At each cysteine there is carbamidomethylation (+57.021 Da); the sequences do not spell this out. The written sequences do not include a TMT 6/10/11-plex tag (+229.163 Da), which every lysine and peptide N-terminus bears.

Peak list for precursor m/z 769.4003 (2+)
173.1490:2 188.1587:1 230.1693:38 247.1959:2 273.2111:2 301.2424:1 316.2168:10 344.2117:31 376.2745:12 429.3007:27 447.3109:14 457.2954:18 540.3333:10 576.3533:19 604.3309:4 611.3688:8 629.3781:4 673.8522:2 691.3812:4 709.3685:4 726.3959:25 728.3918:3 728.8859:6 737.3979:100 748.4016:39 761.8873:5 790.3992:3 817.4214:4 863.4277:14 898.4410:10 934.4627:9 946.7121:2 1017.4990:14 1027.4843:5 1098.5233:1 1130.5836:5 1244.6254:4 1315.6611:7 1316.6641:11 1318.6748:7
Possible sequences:
1. NIM[Oxidation]AN[Deamidated]GDEAK (99%)
Modified residues: oxidation on M3 and deamidation on N5 | Formula: C58[13C]8H110N14[15N]2O23S | Monoisotopic mass: 1536.7860 Da | Explained intensity: 87% | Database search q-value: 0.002 | Neutral mass: 1536.786 Da | Residues the ladder does not order: none
Peaks accounted for:
y1 +K 376.27
y2 +A 447.31
y3 +E 576.35
y4 +D 691.38
y5 +G 748.40
y6 +N[Deamidated] 863.43
y7 +A 934.46
b1 +N 344.21
b2 +I 457.30
b3 +M[Oxidation] 604.33
b5 +AN[Deamidated] 790.40
y8-CH4SO 1017.50
y9-CH4SO 1130.58
b3-CH4SO 540.33
b4-CH4SO 611.37
b5-CH4SO 726.40
b7-CH4SO 898.44
b8-CH4SO 1027.48
b9-CH4SO 1098.52
a1 316.22
a2 429.30
p-CH4SO 2+ 737.40
whole tag 230.17

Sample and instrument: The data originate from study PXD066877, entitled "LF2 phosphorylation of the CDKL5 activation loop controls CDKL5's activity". The specimen is from Chlamydomonas reinhardtii. Recorded for this sample: method: TMT 6-plex, Q Exactive Plus. Proteins were proteolysed with trypsin. How were the ions fragmented? By HCD.